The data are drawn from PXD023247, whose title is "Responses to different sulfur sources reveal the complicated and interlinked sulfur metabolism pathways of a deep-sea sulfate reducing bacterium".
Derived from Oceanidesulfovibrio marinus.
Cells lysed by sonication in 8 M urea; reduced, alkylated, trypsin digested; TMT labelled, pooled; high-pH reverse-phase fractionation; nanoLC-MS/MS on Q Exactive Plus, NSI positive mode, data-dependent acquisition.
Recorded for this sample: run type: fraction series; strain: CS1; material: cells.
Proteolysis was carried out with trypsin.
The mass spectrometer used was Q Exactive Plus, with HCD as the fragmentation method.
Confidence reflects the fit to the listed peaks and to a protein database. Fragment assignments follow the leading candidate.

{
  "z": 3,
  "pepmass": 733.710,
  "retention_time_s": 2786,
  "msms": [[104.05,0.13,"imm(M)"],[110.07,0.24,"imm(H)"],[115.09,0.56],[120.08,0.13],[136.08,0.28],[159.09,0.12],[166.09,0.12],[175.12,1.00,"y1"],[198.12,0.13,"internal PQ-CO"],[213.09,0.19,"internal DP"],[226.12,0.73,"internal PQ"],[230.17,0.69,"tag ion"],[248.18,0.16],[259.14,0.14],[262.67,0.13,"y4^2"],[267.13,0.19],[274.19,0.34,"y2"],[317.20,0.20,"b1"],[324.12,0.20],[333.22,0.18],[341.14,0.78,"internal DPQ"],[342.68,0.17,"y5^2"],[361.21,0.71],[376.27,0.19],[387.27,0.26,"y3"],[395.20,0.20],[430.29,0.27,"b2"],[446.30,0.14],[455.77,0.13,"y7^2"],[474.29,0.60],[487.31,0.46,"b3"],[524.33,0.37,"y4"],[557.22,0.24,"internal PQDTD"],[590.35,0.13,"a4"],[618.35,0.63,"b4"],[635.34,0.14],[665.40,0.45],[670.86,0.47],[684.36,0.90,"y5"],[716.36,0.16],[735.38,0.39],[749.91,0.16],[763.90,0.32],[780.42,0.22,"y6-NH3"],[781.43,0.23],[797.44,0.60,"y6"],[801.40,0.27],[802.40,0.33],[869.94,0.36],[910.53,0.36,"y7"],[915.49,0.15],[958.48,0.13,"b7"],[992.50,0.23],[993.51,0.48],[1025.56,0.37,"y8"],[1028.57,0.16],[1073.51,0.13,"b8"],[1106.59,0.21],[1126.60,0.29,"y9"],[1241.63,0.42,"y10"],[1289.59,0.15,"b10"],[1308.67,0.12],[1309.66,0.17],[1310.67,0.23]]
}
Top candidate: (tmt)-SLGMDPQDTDLIC(cam)HLVR
Confidence: 99%
Molecular formula: C90[13C]4H156N25[15N]O30S2; Calculated mass: 2198.1027 Da; Bond coverage: 14 of 16; Protein: HD family phosphohydrolase (DQK91_03820, A0A6P1ZL16); Residues: 307-323; Observed mass: 2198.108 Da; Order not fixed by the main ion series: D5-Q7